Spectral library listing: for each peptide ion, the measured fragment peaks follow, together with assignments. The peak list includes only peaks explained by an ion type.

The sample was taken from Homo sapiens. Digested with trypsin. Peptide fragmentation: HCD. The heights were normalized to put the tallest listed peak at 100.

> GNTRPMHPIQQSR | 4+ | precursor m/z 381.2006
101.072(25) = Imm-Q
110.072(100) = Imm-H
112.088(9) = Imm-R-17
155.046(21) = b2-17
158.093(8) = y1-17
172.072(15) = b2
175.120(27) = y1
183.150(66) = internal-PI-28
211.145(15) = internal-PI
262.152(41) = y2
356.194(8) = y6-17^2+
364.707(13) = y6^2+
366.161(8) = internal-PMH
372.200(9) = y3-18
373.184(29) = y3-17
390.211(49) = y3
486.251(8) = internal-TRPM
501.244(35) = y4-17
518.270(66) = y4
631.355(21) = y5
640.290(6) = b6-17
711.382(17) = y6-17
728.408(47) = y6
777.349(29) = b7-17
794.376(15) = b7
Confidence: high, 99%

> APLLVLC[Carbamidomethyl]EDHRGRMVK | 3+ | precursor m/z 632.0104
141.102(25) = a2
147.113(10) = y1
169.097(41) = b2
183.149(34) = internal-PL-28
211.144(28) = internal-PL
282.181(35) = b3
324.227(25) = internal-PLL
367.271(16) = a4
395.265(18) = b4
442.256(75) = y7^2+
644.307(22) = y10^2+
692.328(16) = y11-17^2+
700.850(68) = y11^2+
741.371(11) = y12-18^2+
741.875(19) = y12-17^2+
750.382(100) = y12^2+
798.415(21) = y13-17^2+
806.923(93) = y13^2+
854.456(13) = y14-18^2+
863.466(76) = y14^2+
911.994(11) = y15^2+
912.488(13) = y15^2+ 13C
Confidence: high, 99%

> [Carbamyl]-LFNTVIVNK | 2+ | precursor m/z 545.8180
84.081(25) = Imm-K-17
86.097(100) = Imm-L/I
120.081(83) = Imm-F
129.102(94) = a1
130.087(14) = y1-17
147.113(27) = y1
157.097(34) = b1
261.157(29) = y2
304.168(7) = b2
360.224(21) = y3
428.252(7) = internal-NTVI
473.311(20) = y4
501.247(8) = b4-18
572.373(18) = y5
600.317(14) = b5-18
673.430(12) = y6
769.455(9) = y7-18
770.441(10) = y7-17
787.470(27) = y7
934.528(12) = y8
Confidence: high, 99%